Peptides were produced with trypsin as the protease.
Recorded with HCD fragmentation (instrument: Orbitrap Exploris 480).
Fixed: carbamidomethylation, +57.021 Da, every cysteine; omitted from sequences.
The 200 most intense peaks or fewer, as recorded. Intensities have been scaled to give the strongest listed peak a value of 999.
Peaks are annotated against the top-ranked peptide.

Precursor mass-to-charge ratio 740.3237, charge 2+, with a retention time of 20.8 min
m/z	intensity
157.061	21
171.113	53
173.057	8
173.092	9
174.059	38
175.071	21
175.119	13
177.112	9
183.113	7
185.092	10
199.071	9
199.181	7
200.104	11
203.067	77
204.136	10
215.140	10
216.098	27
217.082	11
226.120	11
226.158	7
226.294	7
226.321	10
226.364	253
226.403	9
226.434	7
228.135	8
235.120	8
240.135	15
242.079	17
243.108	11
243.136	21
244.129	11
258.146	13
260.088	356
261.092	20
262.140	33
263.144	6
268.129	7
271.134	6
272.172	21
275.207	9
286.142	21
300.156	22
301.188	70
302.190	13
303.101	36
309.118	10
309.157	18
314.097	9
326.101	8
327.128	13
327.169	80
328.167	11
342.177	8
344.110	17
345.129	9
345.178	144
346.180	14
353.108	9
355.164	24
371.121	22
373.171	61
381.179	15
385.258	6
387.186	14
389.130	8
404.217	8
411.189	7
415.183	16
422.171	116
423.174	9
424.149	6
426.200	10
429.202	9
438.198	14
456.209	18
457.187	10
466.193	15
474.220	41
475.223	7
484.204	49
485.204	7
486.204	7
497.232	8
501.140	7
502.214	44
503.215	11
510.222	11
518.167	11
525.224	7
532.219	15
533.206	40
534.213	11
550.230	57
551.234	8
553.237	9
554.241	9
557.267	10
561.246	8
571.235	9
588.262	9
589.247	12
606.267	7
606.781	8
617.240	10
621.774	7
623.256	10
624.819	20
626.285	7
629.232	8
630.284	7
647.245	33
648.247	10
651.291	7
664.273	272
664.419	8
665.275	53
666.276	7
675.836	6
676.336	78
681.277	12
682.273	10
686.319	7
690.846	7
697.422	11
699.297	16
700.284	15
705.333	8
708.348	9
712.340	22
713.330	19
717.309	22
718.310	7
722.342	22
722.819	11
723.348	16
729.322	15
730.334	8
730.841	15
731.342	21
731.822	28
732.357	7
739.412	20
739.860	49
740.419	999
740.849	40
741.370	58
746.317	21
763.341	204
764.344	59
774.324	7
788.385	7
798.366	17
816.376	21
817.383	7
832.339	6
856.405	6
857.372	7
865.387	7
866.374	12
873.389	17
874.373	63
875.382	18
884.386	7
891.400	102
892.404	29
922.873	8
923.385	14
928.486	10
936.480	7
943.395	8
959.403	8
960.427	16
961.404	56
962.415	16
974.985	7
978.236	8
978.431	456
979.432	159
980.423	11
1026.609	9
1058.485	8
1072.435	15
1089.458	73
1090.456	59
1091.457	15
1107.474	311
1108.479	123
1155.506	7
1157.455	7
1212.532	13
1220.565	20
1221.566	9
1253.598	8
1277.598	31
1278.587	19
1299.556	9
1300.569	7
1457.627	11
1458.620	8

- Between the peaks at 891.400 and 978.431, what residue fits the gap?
  gap=87.031; residue=serine (S); residue mass=87.032

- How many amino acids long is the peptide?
  Length: 13 residues.

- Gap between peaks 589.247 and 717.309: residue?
  Here the gap is 128.062, a match for glutamine (Q) with its residue mass of 128.059.

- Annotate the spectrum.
  262.140 [y2] | 422.171 [y3] | 550.230 [y4] | 664.273 [y5] | 763.341 [y6] | 891.400 [y7] | 978.431 [y8] | 1107.474 [y9] | 554.241 [y9++] | 1220.565 [y10] | 203.067 [b2] | 260.088 [b3] | 373.171 [b4] | 502.214 [b5] | 589.247 [b6] | 717.309 [b7] | 816.376 [b8] | 1058.485 [b10] | 244.129 [y2-H2O] | 532.219 [y4-H2O] | 533.206 [y4-NH3] | 647.245 [y5-NH3] | 746.317 [y6-NH3] | 873.389 [y7-H2O] | 874.373 [y7-NH3] | 960.427 [y8-H2O] | 961.404 [y8-NH3] | 1089.458 [y9-H2O] | 630.284 [y11-H2O++] | 242.079 [b3-H2O] | 355.164 [b4-H2O] | 484.204 [b5-H2O] | 571.235 [b6-H2O] | 699.297 [b7-H2O] | 700.284 [b7-NH3] | 798.366 [b8-H2O] | 175.071 [a2] | 345.178 [a4] | 474.220 [a5] | 171.113 [internal GL] | 173.057 [internal N[+0.9840]G] | 199.071 [internal ES-H2O] | 215.140 [internal LE-CO] | 216.098 [internal SQ] | 217.082 [internal ES] | 228.135 [internal QV] | 243.108 [internal NQ] | 243.136 [internal LE] | 286.142 [internal N[+0.9840]GL] | 300.156 [internal GLE] | 342.177 [internal QVN] | 387.186 [internal GLES] | 415.183 [internal N[+0.9840]GLE] | 518.167 [internal NQCD] | 261.092 [b3 iso1] | 263.144 [y2 iso1] | 346.180 [a4 iso1] | 423.174 [y3 iso1] | 475.223 [a5 iso1] | 485.204 [b5-H2O iso1] | 503.215 [b5 iso1] | 534.213 [y4-NH3 iso1] | 551.234 [y4 iso1] | 648.247 [y5-NH3 iso1] | 665.275 [y5 iso1] | 666.276 [y5 iso2] | 718.310 [b7 iso1] | 764.344 [y6 iso1] | 817.383 [b8 iso1] | 875.382 [y7-NH3 iso1] | 892.404 [y7 iso1] | 962.415 [y8-NH3 iso1] | 979.432 [y8 iso1] | 1090.456 [y9-H2O iso1] | 1091.457 [y9-H2O iso2] | 1108.479 [y9 iso1] | 1221.566 [y10 iso1]

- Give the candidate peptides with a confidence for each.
  SN[+0.9840]GLESQVNQCDK, secure, 98%

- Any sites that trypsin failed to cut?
  None.

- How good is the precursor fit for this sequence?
  Calculated m/z: 740.3226; error: +1.4 ppm.